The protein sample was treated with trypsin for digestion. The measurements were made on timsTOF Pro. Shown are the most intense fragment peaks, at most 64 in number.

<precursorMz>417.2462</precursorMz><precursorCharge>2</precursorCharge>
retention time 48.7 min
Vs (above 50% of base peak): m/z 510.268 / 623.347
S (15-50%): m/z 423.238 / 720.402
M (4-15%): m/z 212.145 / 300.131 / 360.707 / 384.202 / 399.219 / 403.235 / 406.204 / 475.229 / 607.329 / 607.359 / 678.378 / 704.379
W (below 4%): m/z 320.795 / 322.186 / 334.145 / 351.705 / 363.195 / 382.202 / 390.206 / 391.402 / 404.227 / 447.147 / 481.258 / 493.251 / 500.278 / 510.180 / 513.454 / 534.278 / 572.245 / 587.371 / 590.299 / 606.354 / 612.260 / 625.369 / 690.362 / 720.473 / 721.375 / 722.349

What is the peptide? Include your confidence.
  IPLSTFR (0.99)

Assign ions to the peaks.
322.186 -> y2 +FR, 423.238 -> y3 +T, 510.268 -> y4 +S, 623.347 -> y5 +L, 720.402 -> y6 +P, 360.707 -> y6++, 406.204 -> y3-NH3, 351.705 -> y6-H2O++

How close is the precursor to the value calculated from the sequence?
We calculate m/z 417.2476, so the error is -3.4 ppm.

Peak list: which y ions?
y2, y3, y4, y5 and y6.

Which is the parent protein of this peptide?
Small ribosomal subunit protein uS3 (rpsC, A5FMZ4), residues 172 to 178.

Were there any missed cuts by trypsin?
No missed cleavages.